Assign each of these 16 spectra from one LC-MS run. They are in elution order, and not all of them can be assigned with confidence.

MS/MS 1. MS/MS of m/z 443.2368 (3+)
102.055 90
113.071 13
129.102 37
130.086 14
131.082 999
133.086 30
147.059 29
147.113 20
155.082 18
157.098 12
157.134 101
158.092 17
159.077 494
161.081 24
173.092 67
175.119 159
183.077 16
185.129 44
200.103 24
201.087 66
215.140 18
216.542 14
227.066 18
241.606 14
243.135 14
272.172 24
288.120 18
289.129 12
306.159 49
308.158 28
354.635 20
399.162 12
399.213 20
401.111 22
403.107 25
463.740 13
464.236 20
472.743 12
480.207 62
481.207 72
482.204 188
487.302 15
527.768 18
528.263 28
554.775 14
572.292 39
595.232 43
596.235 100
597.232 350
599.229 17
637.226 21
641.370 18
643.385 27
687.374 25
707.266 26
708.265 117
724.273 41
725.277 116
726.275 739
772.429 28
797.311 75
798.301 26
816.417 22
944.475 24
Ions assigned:
175.119,y1 +R
272.172,y2 +P
487.302,y4 +SK
687.374,y6 +AE
816.417,y7 +E
944.475,y8 +Q
472.743,y8^2+
572.292,y10^2+ +AQ
185.129,b2 +AL
158.092,y1-17
463.740,y8-18^2+
527.768,y9-18^2+
528.263,y9-17^2+
157.134,a2
102.055,Imm-E
Peptide: ALAQQEAESKPR
ID confidence: fairly high, 90%
Calculated mass: 1326.6892 Da
Share of listed intensity explained: 13%
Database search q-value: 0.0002
Protein match: Uncharacterized protein (Esi_0085_0094, D7G7U7)
Protein positions: 119-130

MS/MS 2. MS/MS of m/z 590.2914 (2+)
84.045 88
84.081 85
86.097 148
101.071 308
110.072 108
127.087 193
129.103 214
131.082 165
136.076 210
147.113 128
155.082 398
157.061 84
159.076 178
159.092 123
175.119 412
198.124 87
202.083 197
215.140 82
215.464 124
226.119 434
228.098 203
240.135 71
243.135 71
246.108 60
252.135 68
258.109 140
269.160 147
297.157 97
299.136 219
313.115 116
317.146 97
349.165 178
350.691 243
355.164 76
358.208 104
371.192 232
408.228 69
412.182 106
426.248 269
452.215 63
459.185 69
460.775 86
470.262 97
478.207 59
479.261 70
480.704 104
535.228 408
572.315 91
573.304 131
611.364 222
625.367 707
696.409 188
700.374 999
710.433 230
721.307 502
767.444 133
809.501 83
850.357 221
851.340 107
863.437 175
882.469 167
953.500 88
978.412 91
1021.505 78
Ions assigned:
175.119,y1 +R
700.374,y6
350.691,y6^2+
863.437,y7 +Y
1021.505,y9 +SA
159.076,b2 +AS
246.108,b3 +S
317.146,b4 +A
228.098,b3-18
299.136,b4-18
131.082,a2
84.045,Imm-Q-17
101.071,Imm-Q
136.076,Imm-Y
Peptide: ASSAYPQVSNR
ID confidence: high, 99%
Calculated mass: 1178.5680 Da
Share of listed intensity explained: 30%
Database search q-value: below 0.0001
Protein match: inositol-phosphate phosphatase (Esi_0006_0139, D8LQJ2)
Protein positions: 3-13
Apparently also in the isolation window: GPAADAAPPAAAAK (2+, m/z 589.81): y1 147.113, b2 155.082, b3 226.119, b4 297.157, b5 412.182, y7 625.367, y8 696.409, y9 767.444, y10 882.469, y11 953.500

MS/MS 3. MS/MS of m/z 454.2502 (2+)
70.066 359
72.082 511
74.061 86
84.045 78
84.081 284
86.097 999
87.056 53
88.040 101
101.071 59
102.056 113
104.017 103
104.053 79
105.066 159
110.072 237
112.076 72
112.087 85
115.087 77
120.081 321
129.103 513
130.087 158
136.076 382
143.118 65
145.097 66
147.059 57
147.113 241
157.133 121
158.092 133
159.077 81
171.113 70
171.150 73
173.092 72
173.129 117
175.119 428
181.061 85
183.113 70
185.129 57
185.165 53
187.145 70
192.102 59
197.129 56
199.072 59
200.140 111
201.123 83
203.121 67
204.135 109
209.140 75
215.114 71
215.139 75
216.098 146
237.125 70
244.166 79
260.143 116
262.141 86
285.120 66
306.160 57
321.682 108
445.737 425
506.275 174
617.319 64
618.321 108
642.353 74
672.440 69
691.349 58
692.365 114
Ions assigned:
175.119,y1 +R
158.092,y1-17
215.114,y2-17
445.737,precursor-17^2+
72.082,Imm-V
86.097,Imm-L/I
112.087,Imm-R-17
120.081,Imm-F
Peptide: RFC(cam)VLGR
ID confidence: low, 60%
Close rivals: something unlisted - low, 40%

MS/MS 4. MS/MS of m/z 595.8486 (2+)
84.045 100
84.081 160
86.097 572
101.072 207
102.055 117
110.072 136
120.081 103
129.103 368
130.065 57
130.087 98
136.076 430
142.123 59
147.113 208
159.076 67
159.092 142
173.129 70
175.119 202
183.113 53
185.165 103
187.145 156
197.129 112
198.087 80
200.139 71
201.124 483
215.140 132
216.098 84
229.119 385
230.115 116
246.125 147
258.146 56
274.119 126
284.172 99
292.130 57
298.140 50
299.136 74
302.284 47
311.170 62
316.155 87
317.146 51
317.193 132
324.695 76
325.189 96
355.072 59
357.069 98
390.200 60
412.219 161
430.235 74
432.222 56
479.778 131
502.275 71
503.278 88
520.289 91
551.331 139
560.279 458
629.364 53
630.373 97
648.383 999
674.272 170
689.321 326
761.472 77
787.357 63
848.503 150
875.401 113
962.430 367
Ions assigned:
147.113,y1 +K
284.172,y2 +H
551.331,y5 +PGL
648.383,y6 +P
324.695,y6^2+
761.472,y7 +L
848.503,y8 +S
215.140,b2 +LT
430.235,b4 +QS
129.103,y1-18
130.087,y1-17
479.778,y9-18^2+
197.129,b2-18
325.189,b3-18
412.219,b4-18
187.145,a2
299.136,TQS-18 internal
317.146,TQS internal
502.275,PPGLH internal
84.045,Imm-Q-17
84.081,Imm-K-17
86.097,Imm-L/I
101.072,Imm-Q
110.072,Imm-H
Peptide: LTQSLPPGLHK
ID confidence: high, 99%
Calculated mass: 1189.6819 Da
Share of listed intensity explained: 45%
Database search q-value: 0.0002
Protein match: 60S ribosomal protein L38 (Esi_0164_0030, D7FM71)
Protein positions: 58-68

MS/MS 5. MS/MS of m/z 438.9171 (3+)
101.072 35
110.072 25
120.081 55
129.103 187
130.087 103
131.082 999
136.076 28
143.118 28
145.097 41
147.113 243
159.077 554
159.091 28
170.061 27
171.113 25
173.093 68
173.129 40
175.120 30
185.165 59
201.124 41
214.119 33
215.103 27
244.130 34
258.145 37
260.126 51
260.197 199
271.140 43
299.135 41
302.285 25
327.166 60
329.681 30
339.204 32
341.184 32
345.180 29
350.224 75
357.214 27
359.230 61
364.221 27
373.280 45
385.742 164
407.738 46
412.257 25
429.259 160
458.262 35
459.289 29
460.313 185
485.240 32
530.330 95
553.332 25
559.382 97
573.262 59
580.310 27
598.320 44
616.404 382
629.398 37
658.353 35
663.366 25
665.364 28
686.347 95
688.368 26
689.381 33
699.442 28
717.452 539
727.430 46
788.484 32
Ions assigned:
147.113,y1 +K
260.197,y2 +L
459.289,y4 +AQ
530.330,y5 +A
629.398,y6 +V
573.262,b5
686.347,b6 +L
129.103,y1-18
130.087,y1-17
658.353,a6
101.072,Imm-Q
Peptide: TDREALVAAQLK
ID confidence: fairly high, 90%
Calculated mass: 1313.7303 Da
Share of listed intensity explained: 19%
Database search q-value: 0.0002
Protein match: Heat shock protein 40 (Hsp40, D7FN52)
Protein positions: 439-450

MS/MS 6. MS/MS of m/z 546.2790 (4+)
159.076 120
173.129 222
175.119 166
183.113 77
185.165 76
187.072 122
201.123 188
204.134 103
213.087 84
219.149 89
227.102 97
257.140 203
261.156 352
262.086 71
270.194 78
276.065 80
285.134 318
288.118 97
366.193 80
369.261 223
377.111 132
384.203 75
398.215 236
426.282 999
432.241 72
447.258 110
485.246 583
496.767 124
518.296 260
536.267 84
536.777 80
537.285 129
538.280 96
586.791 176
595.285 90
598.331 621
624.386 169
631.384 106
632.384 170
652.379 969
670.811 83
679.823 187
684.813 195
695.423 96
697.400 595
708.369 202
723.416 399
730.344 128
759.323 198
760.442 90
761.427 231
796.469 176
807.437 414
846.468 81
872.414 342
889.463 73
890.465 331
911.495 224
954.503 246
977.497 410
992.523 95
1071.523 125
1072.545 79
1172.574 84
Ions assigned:
204.134,y2 +GK
261.156,y3 +G
398.215,y4 +H
485.246,y5 +S
598.331,y6 +I
697.400,y7 +V
796.469,y8 +V
911.495,y9 +D
1071.523,y10 +C(cam)
536.267,y10^2+
1172.574,y11 +T
586.791,y11^2+
679.823,y13^2+ +GE
730.344,y14^2+ +T
270.194,b2 +RI
369.261,b3 +V
426.282,b4 +G
652.379,b6 +PE
723.416,b7 +A
670.811,y13-18^2+
807.437,b8-17
432.241,b9-18^2+
992.523,b10-18
496.767,b10-18^2+
684.813,b13-18^2+
624.386,a6
695.423,a7
159.076,TG internal
173.129,IS-28 internal
183.113,IS-18 internal
187.072,GE internal
201.123,IS internal
227.102,PE internal
262.086,TC(cam) internal
276.065,C(cam)D internal
288.118,TGE internal
377.111,TC(cam)D internal
Peptide: RIVGPEATGETC(cam)DVVISHGGK
ID confidence: high, 99%
Calculated mass: 2181.0848 Da
Share of listed intensity explained: 67%
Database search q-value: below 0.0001
Protein match: ferredoxin--NADP(+) reductase (Esi_0112_0005, D8LCX8)
Protein positions: 112-132

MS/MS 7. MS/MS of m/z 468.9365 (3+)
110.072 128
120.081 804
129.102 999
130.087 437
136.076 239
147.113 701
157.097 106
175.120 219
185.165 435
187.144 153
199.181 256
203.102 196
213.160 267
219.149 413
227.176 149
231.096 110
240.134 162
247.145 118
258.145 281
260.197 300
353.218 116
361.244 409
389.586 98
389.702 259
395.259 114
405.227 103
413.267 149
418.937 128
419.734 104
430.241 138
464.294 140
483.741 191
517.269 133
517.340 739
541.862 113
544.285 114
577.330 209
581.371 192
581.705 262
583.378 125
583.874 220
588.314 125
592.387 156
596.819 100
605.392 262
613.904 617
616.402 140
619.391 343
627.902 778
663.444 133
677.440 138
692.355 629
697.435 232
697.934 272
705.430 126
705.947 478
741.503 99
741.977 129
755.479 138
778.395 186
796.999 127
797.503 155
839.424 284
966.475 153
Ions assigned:
175.120,y1 +R
430.241,y4 +PTG
544.285,y5 +N
778.395,y7 +PH
389.702,y7^2+
966.475,y9 +TS
483.741,y9^2+
213.160,b2 +VL
588.314,y11-17^2+
185.165,a2
110.072,Imm-H
Peptide: VLLITSPHNPTGR
ID confidence: fairly high, 90%
Calculated mass: 1403.7885 Da
Share of listed intensity explained: 14%
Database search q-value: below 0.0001
Protein match: 1-aminocyclopropane-1-carboxylate synthase (ACC, D7G7B3)
Protein positions: 330-342

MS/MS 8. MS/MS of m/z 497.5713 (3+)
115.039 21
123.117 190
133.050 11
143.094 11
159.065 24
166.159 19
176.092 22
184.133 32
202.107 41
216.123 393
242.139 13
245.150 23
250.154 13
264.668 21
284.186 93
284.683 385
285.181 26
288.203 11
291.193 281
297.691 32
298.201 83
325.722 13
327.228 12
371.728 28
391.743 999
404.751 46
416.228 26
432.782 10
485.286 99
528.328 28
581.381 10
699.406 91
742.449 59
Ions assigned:
288.203,y2 +LR
Peptide: SDDKGDIDIEDLR
ID confidence: low, 60%
Close rivals: something unlisted - low, 40%

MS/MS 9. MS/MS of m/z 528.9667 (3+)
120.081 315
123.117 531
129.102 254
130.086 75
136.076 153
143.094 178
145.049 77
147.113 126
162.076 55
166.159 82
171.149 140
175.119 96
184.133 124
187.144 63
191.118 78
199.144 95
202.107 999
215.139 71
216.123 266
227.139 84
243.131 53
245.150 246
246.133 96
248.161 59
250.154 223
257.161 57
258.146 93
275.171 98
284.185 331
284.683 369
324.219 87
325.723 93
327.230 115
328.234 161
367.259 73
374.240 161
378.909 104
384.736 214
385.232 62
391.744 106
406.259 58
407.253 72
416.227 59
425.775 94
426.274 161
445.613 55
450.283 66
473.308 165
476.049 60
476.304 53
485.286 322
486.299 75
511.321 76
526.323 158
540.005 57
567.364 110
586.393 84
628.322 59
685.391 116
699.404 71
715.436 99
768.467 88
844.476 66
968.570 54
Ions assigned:
147.113,y1 +K
275.171,y2 +Q
374.240,y3 +V
473.308,y4 +V
586.393,y5 +L
715.436,y6 +E
844.476,y7 +E
129.102,y1-18
130.086,y1-17
257.161,y2-18
258.146,y2-17
Peptide: IKEEQLEELVVQK
ID confidence: fairly high, 90%
Calculated mass: 1583.8770 Da
Share of listed intensity explained: 14%
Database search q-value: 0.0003
Protein match: 1,3-beta-glucan synthase (Esi_0338_0032, D7FY26)
Protein positions: 1247-1259

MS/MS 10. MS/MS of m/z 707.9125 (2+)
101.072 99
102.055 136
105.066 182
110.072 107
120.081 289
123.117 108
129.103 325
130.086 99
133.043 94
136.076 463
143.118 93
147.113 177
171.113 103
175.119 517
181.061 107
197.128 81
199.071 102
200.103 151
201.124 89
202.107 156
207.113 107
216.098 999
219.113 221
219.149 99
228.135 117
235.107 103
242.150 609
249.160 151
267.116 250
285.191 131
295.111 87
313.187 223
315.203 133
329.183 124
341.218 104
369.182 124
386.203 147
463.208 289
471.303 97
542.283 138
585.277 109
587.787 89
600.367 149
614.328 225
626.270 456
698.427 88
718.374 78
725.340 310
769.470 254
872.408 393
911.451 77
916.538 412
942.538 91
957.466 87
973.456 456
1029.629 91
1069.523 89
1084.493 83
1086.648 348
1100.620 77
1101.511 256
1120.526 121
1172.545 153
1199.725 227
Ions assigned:
147.113,y1 +K
315.203,y3 +PA
471.303,y4 +R
698.427,y6 +NL
769.470,y7 +A
916.538,y8 +F
1029.629,y9 +L
1086.648,y10 +G
1199.725,y11 +L
600.367,y11^2+
216.098,b2 +SQ
329.183,b3 +L
386.203,b4 +G
1100.620,b10
129.103,y1-18
130.086,y1-17
201.124,y2-17
199.071,b2-17
369.182,b4-17
101.072,Imm-Q
120.081,Imm-F
Peptide: SQLGLFANLRPAK
ID confidence: high, 99%
Calculated mass: 1413.8092 Da
Share of listed intensity explained: 36%
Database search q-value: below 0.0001
Protein match: 3-isopropylmalate dehydrogenase (IMDH, D7G282)
Protein positions: 144-156

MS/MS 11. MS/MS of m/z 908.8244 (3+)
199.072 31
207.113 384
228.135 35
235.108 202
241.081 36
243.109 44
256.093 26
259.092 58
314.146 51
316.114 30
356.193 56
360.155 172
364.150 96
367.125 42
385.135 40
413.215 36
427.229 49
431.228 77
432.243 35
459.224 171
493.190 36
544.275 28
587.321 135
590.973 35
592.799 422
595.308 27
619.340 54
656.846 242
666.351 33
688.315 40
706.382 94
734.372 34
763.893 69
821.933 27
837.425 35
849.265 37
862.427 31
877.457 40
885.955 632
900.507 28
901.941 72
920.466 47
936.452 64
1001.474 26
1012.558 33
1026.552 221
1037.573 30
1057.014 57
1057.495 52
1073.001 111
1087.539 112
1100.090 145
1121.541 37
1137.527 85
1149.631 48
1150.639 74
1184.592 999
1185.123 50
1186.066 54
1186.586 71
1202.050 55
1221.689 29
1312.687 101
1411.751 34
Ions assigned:
821.933,y16^2+
885.955,y17^2+ +Q
1026.552,y20^2+ +PAL
1100.090,y21^2+ +F
1149.631,y22^2+ +V
1185.123,y23^2+ +A
228.135,b2 +IN
356.193,b3 +Q
427.229,b4 +A
877.457,y17-17^2+
243.109,QGG internal
314.146,NQA internal
413.215,NQAV internal
Peptide: INQAVFPALQGGPHEHQIAGVATQLK
ID confidence: fairly high, 90%
Calculated mass: 2723.4507 Da
Share of listed intensity explained: 23%
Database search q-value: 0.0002
Protein match: Serine hydroxymethyltransferase (SHMT2, D8LFD6)
Protein positions: 276-301

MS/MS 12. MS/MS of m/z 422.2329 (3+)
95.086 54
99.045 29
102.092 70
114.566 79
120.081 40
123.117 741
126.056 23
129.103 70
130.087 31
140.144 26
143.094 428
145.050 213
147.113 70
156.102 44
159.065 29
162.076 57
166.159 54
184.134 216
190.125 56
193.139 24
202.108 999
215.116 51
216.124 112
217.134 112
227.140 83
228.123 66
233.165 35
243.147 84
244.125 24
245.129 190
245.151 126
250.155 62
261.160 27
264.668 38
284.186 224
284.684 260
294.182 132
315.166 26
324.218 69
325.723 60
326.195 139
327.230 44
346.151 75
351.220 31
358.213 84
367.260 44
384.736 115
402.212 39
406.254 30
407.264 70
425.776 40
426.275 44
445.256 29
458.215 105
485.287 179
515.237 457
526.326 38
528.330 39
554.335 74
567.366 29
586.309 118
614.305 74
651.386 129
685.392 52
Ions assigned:
147.113,y1 +K
294.182,y2 +F
407.264,y3 +I
554.335,y4 +F
651.386,y5 +P
326.195,y5^2+
458.215,b3 +RWD
515.237,b4 +G
614.305,b5 +V
129.103,y1-18
130.087,y1-17
586.309,a5
120.081,Imm-F
Peptide: RWDGVPFIFK
ID confidence: high, 99%
Calculated mass: 1263.6764 Da
Share of listed intensity explained: 21%
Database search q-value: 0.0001
Protein match: Glucose-6-phosphate 1-dehydrogenase (G6PDH, D7FLD0)
Protein positions: 357-366

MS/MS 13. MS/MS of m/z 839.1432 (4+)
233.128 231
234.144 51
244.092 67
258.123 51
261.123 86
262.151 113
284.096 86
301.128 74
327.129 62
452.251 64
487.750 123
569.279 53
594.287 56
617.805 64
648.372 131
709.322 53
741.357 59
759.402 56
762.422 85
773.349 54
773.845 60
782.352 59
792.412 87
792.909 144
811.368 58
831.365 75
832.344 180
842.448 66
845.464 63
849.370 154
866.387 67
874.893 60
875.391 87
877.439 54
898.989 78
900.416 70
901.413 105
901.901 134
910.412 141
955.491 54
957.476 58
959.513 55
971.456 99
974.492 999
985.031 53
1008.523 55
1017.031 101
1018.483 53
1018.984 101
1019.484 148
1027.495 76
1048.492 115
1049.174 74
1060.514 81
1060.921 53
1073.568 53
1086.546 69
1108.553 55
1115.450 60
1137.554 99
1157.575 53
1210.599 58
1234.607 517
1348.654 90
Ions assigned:
234.144,y2 +SK
452.251,y4 +AF
648.372,y6 +PV
877.439,y8 +DN
974.492,y9 +P
487.750,y9^2+
1137.554,y10 +Y
569.279,y10^2+
1234.607,y11 +P
617.805,y11^2+
1348.654,y12 +N
244.092,b2 +QD
849.370,b7
782.352,b14^2+
874.893,b16^2+ +GQ
910.412,b17^2+ +A
831.365,b7-18
832.344,b7-17
1115.450,b10-17
773.349,b14-18^2+
773.845,b14-17^2+
866.387,b16-17^2+
901.413,b17-18^2+
901.901,b17-17^2+
233.128,PY-28 internal
258.123,AW internal
261.123,PY internal
301.128,WN internal
327.129,PDN internal
594.287,PDNPVA internal
875.391,b16^2+ iso1
Peptide: QDYENKAPGELGNFGQAWNPYPDNPVAFSK
ID confidence: fairly high, 90%
Calculated mass: 3352.5425 Da
Share of listed intensity explained: 62%
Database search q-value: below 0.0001
Protein match: Light harvesting complex protein (LHCP29, D7FPU8)
Protein positions: 138-167

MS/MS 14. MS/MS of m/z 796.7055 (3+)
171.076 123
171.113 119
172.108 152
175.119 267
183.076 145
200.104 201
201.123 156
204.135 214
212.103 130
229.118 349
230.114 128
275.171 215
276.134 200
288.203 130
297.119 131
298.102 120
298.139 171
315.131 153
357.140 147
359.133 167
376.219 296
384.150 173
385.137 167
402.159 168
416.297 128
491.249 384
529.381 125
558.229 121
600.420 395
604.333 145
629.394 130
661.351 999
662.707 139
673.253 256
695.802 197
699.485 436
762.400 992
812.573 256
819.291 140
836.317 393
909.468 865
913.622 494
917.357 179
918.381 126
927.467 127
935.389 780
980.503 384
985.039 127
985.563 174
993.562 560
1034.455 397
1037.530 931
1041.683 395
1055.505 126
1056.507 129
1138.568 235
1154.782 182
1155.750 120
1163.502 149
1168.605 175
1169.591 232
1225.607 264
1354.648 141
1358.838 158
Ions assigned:
204.135,y2 +GK
275.171,y3 +A
376.219,y4 +T
491.249,y5 +D
604.333,y6 +I
661.351,y7 +G
762.400,y8 +T
909.468,y9 +F
980.503,y10 +A
1037.530,y11 +G
1138.568,y12 +T
1225.607,y13 +S
1354.648,y14 +E
359.133,b3 +WGD
558.229,b6 +AGA
673.253,b7 +D
836.317,b8 +Y
935.389,b9 +V
1034.455,b10 +V
1163.502,b11 +E
171.113,GI internal
201.123,VE-28 internal
212.103,TGA-18 internal
229.118,VE internal
230.114,TGA internal
276.134,GAF internal
Peptide: WGDAGADYVVESTGAFTGIDTAGK
ID confidence: high, 99%
Calculated mass: 2387.0917 Da
Share of listed intensity explained: 56%
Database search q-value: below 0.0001
Protein match: glyceraldehyde-3-phosphate dehydrogenase (phosphorylating) (TPI/GAP, D7FP79)
Protein positions: 338-361
Apparently also in the isolation window: QADSPGSNNGTGFLQTLVALKLR (3+, m/z 796.43): y1 175.119, b2 200.104, y2 288.203, b3 315.131, b4 402.159, y3 416.297, y4 529.381, y5 600.420, y6 699.485, y7 812.573, y8 913.622, y9 1041.683

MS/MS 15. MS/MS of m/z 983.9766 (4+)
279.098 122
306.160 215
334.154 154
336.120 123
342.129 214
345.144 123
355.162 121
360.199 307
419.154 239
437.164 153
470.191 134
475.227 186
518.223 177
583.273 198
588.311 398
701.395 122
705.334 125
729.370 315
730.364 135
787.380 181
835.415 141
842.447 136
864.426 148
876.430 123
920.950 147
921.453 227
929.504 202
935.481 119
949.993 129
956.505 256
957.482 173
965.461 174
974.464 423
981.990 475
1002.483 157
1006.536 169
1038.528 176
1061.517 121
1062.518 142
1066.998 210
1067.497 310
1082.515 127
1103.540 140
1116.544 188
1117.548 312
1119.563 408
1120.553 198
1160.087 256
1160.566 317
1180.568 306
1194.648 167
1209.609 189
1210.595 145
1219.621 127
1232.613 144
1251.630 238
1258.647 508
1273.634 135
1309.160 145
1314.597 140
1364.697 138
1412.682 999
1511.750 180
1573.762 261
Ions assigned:
729.370,y7
842.447,y8 +L
956.505,y9 +N
1119.563,y10 +Y
1573.762,y14
787.380,y14^2+
965.461,y17^2+ +EVQ
1103.540,y19^2+ +IY
1160.087,y20^2+ +I
920.950,b16^2+
1002.483,b17^2+ +Y
1066.998,b18^2+ +E
1116.544,b19^2+ +V
1180.568,b20^2+ +Q
1219.621,y21-18^2+
336.120,YGD internal
342.129,PDE internal
470.191,QPDE internal
921.453,b16^2+ iso1
1067.497,b18^2+ iso1
Peptide: LHYGDLTDSTNLM(ox)HIIYEVQPDEIYNLGAMSHVK
ID confidence: fairly high, 90%
Calculated mass: 3931.8761 Da
Share of listed intensity explained: 31%
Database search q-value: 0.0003

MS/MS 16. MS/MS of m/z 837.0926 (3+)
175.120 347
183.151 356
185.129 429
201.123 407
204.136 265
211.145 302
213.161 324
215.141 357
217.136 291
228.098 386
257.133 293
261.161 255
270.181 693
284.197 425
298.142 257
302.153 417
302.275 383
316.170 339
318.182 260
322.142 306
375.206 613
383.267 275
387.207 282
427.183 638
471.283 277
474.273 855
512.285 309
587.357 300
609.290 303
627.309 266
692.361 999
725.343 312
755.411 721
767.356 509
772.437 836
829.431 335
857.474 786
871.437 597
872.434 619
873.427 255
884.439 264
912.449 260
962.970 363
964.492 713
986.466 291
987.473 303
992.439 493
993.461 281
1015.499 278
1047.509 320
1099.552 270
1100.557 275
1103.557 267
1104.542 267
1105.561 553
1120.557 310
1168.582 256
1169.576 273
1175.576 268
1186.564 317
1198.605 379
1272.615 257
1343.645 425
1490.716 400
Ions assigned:
204.136,y2 +GK
692.361,y6
829.431,y7 +H
1015.499,y8 +W
1272.615,y10 +EQ
1343.645,y11 +A
1490.716,y12 +F
912.449,y15^2+ +GYL
962.970,y16^2+ +T
1104.542,y19^2+ +LAV
302.153,b3 +VAM
Peptide: VAMLAVTGYLFAEQWHPLYDGK
ID confidence: fairly high, 90%
Calculated mass: 2508.2512 Da
Share of listed intensity explained: 17%
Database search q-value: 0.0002
Protein match: Light harvesting complex protein (LHCP29, D7FPU8)
Protein positions: 84-105

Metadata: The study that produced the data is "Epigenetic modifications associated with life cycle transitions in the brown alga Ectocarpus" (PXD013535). Source species: Ectocarpus siliculosus. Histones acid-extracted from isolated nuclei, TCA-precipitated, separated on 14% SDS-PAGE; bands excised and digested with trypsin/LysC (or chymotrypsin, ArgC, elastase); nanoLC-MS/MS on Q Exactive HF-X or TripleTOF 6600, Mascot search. Sample details: strain: Ec32; material: histones from isolated nuclei; extract: acid-extracted histones, SDS-PAGE gel band, protease digest. The proteins underwent trypsin digestion. Mass spectrometer Q Exactive HF-X, fragmentation HCD.